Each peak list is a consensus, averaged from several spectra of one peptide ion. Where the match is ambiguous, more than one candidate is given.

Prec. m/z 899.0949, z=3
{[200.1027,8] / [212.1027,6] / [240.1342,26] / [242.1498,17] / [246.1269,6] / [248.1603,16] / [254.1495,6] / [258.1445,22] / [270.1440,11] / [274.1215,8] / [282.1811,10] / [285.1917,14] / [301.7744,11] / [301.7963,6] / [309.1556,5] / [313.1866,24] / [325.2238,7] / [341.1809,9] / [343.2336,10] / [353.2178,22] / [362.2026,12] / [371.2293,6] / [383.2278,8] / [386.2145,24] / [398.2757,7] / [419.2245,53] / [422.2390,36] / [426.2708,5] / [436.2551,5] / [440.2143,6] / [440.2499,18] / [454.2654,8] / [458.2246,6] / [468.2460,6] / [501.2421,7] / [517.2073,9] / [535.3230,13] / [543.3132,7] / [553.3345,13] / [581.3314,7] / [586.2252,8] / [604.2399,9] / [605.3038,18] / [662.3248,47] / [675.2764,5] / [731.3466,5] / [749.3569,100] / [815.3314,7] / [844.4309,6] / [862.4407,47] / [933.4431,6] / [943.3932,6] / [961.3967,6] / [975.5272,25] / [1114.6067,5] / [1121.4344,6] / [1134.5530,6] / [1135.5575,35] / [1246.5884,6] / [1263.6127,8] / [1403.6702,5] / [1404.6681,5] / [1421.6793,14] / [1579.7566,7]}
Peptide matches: {"VASISLPTSC(mal)ASAGTQC(cam)LISGWGNTK": 0.99}
Chemical formula: C113H183N31O41S2 | Theoretical neutral mass: 2694.2629 Da | Order not fixed by the main ion series: V1-S3, S5-A11, S12-A13, G14-T15, T25-K26
Peak identities:
b3-H2O: 240.13
internal C(cam)L-CO: 246.13
y2: 248.16
b3: 258.14
internal C(cam)L: 274.12
a4: 343.23
b4-H2O: 353.22
y3: 362.20
b4: 371.23
y4: 419.22
b5-H2O: 440.25
b6-H2O: 553.33
y5: 605.30
y6: 662.32
y7-H2O: 731.35
y7: 749.36
y8-H2O: 844.43
y8: 862.44
y9: 975.53
y10: 1135.56
y11-NH3: 1246.59
y11: 1263.61
y13-H2O: 1403.67
y13-NH3: 1404.67
y13: 1421.68
y15: 1579.76

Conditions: Material from Escherichia coli was analysed. Precursor fragmentation: HCD.